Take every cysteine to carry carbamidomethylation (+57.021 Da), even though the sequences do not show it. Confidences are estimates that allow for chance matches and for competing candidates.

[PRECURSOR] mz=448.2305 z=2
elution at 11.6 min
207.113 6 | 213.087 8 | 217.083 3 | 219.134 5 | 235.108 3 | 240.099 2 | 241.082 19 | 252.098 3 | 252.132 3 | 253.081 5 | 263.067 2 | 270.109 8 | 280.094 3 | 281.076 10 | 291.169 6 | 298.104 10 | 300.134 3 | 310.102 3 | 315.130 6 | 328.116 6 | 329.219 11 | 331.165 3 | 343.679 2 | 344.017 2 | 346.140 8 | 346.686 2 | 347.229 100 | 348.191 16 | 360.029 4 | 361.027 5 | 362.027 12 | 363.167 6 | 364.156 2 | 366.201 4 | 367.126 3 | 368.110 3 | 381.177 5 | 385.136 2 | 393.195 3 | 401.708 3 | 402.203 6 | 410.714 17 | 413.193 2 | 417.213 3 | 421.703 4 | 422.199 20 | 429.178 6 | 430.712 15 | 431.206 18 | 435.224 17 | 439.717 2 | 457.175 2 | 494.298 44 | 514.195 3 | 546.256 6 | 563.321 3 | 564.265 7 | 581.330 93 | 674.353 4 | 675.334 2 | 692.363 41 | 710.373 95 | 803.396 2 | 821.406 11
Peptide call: GQESFKK[Lactyl] (likely, 70%) or GQESFK[Lactyl]K (unlikely, 5%) or another sequence or form (unlikely, 25%)
The doubt is over which residue is modified.
Interpreted peaks for the first candidate: 207.113 (internal SF-CO); 217.083 (internal ES); 219.134 (y1); 235.108 (internal SF); 291.169 (y4++); 298.104 (b3-NH3); 315.130 (b3); 329.219 (y2-H2O); 346.686 (y5-H2O++); 347.229 (y2); 385.136 (b4-NH3); 410.714 (y6-H2O++); 439.717 (p-NH3++); 494.298 (y3); 563.321 (y4-H2O); 581.330 (y4); 692.363 (y5-H2O); 710.373 (y5); 821.406 (y6-NH3)

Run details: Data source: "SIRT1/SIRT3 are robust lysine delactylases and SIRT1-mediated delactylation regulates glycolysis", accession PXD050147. Sample origin: Homo sapiens. Sample details: strain: HepG2; material: cells; health: hepatoblastoma; genotype: wild type; extract: lysine lactylation peptide enrichment (pan anti-Kla). The proteins underwent trypsin digestion. Spectra were recorded on Q Exactive HF using HCD fragmentation.